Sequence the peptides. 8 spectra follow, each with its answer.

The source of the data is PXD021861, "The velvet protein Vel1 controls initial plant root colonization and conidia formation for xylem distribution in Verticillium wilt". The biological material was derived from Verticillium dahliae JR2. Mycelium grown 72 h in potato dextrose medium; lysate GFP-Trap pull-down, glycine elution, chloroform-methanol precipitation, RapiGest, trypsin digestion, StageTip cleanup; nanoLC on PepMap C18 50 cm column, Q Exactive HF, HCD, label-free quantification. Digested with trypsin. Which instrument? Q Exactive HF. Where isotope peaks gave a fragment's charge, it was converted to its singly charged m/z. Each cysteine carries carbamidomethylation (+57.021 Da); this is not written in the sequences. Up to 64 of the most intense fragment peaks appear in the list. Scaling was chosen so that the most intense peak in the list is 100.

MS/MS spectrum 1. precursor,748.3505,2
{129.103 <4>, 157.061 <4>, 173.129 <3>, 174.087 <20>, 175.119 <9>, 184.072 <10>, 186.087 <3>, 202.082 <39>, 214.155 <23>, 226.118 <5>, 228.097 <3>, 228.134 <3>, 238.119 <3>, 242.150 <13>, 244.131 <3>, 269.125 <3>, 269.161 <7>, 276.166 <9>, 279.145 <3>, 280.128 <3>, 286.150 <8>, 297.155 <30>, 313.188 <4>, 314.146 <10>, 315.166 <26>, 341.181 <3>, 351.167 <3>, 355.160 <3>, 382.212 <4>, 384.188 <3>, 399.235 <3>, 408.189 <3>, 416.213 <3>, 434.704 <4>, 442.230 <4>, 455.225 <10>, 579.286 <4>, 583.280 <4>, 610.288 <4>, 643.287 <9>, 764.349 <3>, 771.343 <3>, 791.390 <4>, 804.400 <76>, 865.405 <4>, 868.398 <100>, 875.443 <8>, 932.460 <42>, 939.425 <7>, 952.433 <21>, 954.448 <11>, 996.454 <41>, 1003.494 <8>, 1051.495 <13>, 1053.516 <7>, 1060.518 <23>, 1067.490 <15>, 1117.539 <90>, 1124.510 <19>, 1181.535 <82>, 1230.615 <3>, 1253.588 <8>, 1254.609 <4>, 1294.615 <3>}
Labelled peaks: y(1) at 175.119, y(2) at 276.166, y(5) at 643.287, y(6) at 771.343, y(7) at 868.398, y(7)^2+ at 434.704, y(8) at 939.425, y(9) at 996.454, y(10) at 1067.490, y(11) at 1124.510, y(12) at 1181.535, y(13) at 1294.615, b(2) at 202.082, b(3) at 315.166, y(5)-CH4SO at 579.286, y(7)-CH4SO at 804.400, y(9)-CH4SO at 932.460, y(10)-CH4SO at 1003.494, y(11)-CH4SO at 1060.518, y(12)-CH4SO at 1117.539, y(13)-CH4SO at 1230.615, b(2)-H2O at 184.072, b(3)-H2O at 297.155, b(4)-NH3 at 355.160, b(8)-H2O at 610.288, a(2) at 174.087, int. QG at 186.087, int. PQ at 226.118, int. IGG at 228.134
Interpretation: NSIGGAGAPQGM(+15.99)YTR
ID confidence: very strong, 99%
Modified residues: oxidation on M12
Matched intensity: 76%
Bond coverage: 11 of 14
Measured neutral mass: 1494.686 Da

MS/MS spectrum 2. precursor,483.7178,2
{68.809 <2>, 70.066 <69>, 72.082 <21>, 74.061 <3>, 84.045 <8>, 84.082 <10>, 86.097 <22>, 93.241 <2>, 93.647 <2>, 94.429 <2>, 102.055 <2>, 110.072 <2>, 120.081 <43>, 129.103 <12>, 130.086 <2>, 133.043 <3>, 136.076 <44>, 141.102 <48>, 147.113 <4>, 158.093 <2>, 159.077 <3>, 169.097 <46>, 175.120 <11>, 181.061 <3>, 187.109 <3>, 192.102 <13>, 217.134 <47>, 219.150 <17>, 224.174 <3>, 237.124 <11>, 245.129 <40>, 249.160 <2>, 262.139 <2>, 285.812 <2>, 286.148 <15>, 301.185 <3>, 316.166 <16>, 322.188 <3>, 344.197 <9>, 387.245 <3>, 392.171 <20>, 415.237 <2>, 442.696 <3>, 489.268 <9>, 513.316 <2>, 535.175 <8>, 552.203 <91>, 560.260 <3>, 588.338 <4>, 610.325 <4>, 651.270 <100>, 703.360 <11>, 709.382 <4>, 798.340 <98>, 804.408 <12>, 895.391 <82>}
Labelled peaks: y(1) at 175.120, y(3) at 392.171, y(4) at 552.203, y(5) at 651.270, y(6) at 798.340, y(7) at 895.391, b(2) at 169.097, b(3) at 316.166, b(4) at 415.237, y(1)-NH3 at 158.093, y(4)-NH3 at 535.175, a(2) at 141.102, int. PF-CO at 217.134, int. PF at 245.129, int. PFV at 344.197, immonium P at 70.066, immonium V at 72.082, immonium F at 120.081, immonium C(cam) at 133.043
Interpretation: APFVCGCR
ID confidence: very strong, 99%
Modified residues: only the fixed ones
Matched intensity: 75%
Bond coverage: 6 of 7
Measured neutral mass: 965.421 Da

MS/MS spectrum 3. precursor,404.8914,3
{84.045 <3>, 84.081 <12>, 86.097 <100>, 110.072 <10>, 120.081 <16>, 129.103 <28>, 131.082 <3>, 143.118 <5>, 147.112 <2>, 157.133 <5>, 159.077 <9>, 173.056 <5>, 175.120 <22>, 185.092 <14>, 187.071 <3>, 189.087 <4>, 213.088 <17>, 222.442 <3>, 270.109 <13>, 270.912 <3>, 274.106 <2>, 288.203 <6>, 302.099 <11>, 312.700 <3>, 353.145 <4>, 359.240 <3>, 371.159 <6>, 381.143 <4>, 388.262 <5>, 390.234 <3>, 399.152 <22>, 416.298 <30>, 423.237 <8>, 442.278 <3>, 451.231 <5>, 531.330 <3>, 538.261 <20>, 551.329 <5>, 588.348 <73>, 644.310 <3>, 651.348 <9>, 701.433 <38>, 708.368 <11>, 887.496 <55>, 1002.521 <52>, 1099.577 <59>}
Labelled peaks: y(1) at 175.120, y(2) at 288.203, y(3) at 416.298, y(4) at 531.330, y(5) at 588.348, y(6) at 701.433, y(8) at 887.496, y(9) at 1002.521, y(10) at 1099.577, int. GE-CO at 159.077, int. DG at 173.056, int. PD-CO at 185.092, int. GE at 187.071, int. PD at 213.088, int. PDG at 270.109, int. DGE at 302.099, int. PDGE at 399.152, immonium E-H2O at 84.045, immonium K-NH3 at 84.081, immonium L/I at 86.097
Interpretation: IPDGEIGDKIR
ID confidence: very strong, 99%
Modified residues: none
Matched intensity: 76%
Bond coverage: 9 of 10
Measured neutral mass: 1211.652 Da

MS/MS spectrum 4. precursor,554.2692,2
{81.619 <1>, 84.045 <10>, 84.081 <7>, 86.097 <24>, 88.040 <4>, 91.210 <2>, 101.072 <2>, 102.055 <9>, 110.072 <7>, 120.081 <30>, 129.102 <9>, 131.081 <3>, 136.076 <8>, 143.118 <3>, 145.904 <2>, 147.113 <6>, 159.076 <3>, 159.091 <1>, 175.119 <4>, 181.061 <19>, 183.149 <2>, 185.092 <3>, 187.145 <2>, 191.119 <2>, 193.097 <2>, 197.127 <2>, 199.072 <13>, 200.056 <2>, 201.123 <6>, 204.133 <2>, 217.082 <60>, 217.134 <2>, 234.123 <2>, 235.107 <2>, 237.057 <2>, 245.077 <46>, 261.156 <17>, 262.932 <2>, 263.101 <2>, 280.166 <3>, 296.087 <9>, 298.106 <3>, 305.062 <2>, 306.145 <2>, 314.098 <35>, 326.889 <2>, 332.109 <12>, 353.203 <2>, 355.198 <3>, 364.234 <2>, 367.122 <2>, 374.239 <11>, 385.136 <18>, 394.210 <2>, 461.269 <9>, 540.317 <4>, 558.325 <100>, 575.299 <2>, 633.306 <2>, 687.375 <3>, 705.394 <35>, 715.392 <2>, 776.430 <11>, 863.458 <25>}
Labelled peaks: y(1) at 147.113, y(2) at 204.133, y(3) at 261.156, y(4) at 374.239, y(5) at 461.269, y(6) at 558.325, y(7) at 705.394, y(7)^2+ at 353.203, y(8) at 776.430, y(9) at 863.458, b(2) at 245.077, b(3) at 332.109, y(1)-H2O at 129.102, y(6)-H2O at 540.317, b(3)-H2O at 314.098, b(4)-H2O at 385.136, a(1) at 88.040, a(2) at 217.082, int. SA-CO at 131.081, int. SA at 159.076, int. PS at 185.092, int. SL at 201.123, int. SAF at 306.145, int. PSLG at 355.198, immonium E-H2O at 84.045, immonium K-NH3 at 84.081, immonium L/I at 86.097, immonium E at 102.055, immonium F at 120.081
Interpretation: DESAFPSLGGK
ID confidence: very strong, 99%
Modified residues: none
Matched intensity: 81%
Bond coverage: 9 of 10
Measured neutral mass: 1106.524 Da

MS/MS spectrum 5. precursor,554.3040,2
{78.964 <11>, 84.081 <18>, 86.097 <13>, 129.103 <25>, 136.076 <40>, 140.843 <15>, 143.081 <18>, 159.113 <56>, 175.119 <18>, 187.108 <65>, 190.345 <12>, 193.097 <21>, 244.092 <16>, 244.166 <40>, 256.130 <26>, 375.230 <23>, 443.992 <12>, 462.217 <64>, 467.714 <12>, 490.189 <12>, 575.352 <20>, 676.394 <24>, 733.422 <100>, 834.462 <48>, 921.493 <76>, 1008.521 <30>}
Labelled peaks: y(1) at 175.119, y(3) at 375.230, y(5) at 575.352, y(6) at 676.394, y(7) at 733.422, y(8) at 834.462, y(9) at 921.493, y(10) at 1008.521, b(2) at 187.108, b(3)-H2O at 256.130, a(2) at 159.113
Interpretation: VSSTGTTVTVR
ID confidence: very strong, 99%
Modified residues: none
Matched intensity: 60%
Bond coverage: 8 of 10
Measured neutral mass: 1106.593 Da

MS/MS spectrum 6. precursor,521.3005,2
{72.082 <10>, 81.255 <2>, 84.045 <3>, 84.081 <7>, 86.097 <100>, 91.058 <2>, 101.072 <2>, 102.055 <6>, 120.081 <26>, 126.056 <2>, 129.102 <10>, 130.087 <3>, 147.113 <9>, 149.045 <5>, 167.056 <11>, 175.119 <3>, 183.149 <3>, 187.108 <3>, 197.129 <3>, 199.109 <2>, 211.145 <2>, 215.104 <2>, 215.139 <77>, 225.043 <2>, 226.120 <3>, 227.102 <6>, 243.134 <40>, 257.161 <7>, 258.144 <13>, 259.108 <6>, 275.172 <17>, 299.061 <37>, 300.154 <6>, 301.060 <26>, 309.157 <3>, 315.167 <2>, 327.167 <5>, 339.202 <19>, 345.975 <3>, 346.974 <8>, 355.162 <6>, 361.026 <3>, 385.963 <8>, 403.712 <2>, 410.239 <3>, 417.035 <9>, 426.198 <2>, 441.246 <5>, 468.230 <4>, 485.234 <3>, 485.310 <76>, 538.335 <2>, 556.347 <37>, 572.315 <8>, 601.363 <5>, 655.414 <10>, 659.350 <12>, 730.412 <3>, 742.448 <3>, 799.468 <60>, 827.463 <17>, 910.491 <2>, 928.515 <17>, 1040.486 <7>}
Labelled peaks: y(1) at 147.113, y(2) at 275.172, y(4) at 485.310, y(5) at 556.347, y(6) at 655.414, y(7) at 742.448, y(8) at 799.468, y(9) at 928.515, b(2) at 243.134, b(3) at 300.154, y(1)-H2O at 129.102, y(1)-NH3 at 130.087, y(2)-H2O at 257.161, y(2)-NH3 at 258.144, a(2) at 215.139, int. PI-CO at 183.149, int. SV at 187.108, int. PI at 211.145, int. GSVA at 315.167, int. PIQ at 339.202, int. APIQ at 410.239, immonium V at 72.082, immonium E-H2O at 84.045, immonium K-NH3 at 84.081, immonium L/I at 86.097, immonium Q at 101.072, immonium E at 102.055
Interpretation: IEGSVAPIQK
ID confidence: very strong, 99%
Modified residues: none
Matched intensity: 68%
Bond coverage: 8 of 9
Measured neutral mass: 1040.586 Da

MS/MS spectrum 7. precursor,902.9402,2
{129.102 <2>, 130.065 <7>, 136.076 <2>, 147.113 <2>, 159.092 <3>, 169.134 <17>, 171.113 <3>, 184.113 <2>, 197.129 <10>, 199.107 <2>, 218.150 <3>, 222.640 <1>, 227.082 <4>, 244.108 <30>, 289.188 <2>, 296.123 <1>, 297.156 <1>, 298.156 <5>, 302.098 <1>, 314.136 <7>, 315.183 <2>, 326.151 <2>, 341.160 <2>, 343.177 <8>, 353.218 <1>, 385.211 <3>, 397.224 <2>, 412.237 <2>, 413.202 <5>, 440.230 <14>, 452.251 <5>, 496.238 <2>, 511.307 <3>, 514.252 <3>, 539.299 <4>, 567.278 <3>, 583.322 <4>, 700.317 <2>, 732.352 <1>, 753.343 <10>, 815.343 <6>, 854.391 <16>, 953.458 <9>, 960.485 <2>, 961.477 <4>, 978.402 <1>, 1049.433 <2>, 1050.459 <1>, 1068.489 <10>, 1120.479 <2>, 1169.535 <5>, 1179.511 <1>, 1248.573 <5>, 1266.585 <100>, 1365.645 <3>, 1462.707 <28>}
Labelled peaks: y(1) at 147.113, y(2) at 218.150, y(3) at 289.188, y(4) at 452.251, y(5) at 567.278, y(7) at 753.343, y(8) at 854.391, y(9) at 953.458, y(10) at 1068.489, y(11) at 1169.535, y(12) at 1266.585, y(13) at 1365.645, y(14) at 1462.707, b(2) at 244.108, b(3) at 343.177, b(4) at 440.230, b(5) at 539.299, y(1)-H2O at 129.102, y(12)-H2O at 1248.573, a(3) at 315.183, a(4) at 412.237, a(5) at 511.307, int. VP-CO at 169.134, int. PT-CO at 171.113, int. VP at 197.129, int. PT at 199.107, int. PTD-H2O at 296.123, int. GED at 302.098, int. PTD at 314.136, int. GVPV at 353.218, int. VPTD at 413.202, int. PTDVT at 514.252, immonium Y at 136.076, immonium W at 159.092
Interpretation: WGVPVPTDVTGEDYAAK
ID confidence: very strong, 99%
Modified residues: none
Matched intensity: 85%
Bond coverage: 14 of 16
Measured neutral mass: 1803.866 Da

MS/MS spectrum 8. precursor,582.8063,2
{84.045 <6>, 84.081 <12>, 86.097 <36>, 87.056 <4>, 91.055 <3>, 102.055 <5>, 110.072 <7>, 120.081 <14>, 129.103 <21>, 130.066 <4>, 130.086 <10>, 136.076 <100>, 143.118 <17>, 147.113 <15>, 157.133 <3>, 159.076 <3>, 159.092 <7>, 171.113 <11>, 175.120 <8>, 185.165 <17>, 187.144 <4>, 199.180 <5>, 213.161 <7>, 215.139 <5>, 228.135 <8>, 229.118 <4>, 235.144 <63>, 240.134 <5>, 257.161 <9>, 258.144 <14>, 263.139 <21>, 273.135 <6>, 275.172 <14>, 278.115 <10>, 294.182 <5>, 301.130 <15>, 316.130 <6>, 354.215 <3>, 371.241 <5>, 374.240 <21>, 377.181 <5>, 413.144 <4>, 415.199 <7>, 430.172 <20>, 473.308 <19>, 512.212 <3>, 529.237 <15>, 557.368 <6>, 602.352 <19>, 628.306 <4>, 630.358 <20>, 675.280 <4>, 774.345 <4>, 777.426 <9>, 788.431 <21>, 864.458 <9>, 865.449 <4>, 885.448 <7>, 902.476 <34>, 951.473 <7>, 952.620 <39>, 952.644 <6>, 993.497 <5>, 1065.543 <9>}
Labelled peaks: y(1) at 147.113, y(2) at 275.172, y(3) at 374.240, y(4) at 473.308, y(5) at 602.352, y(6) at 788.431, y(7) at 902.476, y(8) at 1065.543, b(2) at 263.139, b(3) at 377.181, y(1)-H2O at 129.103, y(1)-NH3 at 130.086, y(2)-H2O at 257.161, y(2)-NH3 at 258.144, y(7)-NH3 at 885.448, b(5)-NH3 at 675.280, b(6)-NH3 at 774.345, a(2) at 235.144, int. VQ at 228.135, int. EV at 229.118, int. NW-CO at 273.135, int. YN at 278.115, int. NW at 301.130, int. WE at 316.130, int. WEV at 415.199, int. NWE at 430.172, int. NWEV at 529.237, immonium E-H2O at 84.045, immonium K-NH3 at 84.081, immonium N at 87.056, immonium E at 102.055, immonium Y at 136.076, immonium W at 159.092
Interpretation: VYNWEVVQK
ID confidence: very strong, 99%
Modified residues: none
Matched intensity: 66%
Bond coverage: 8 of 8
Measured neutral mass: 1163.598 Da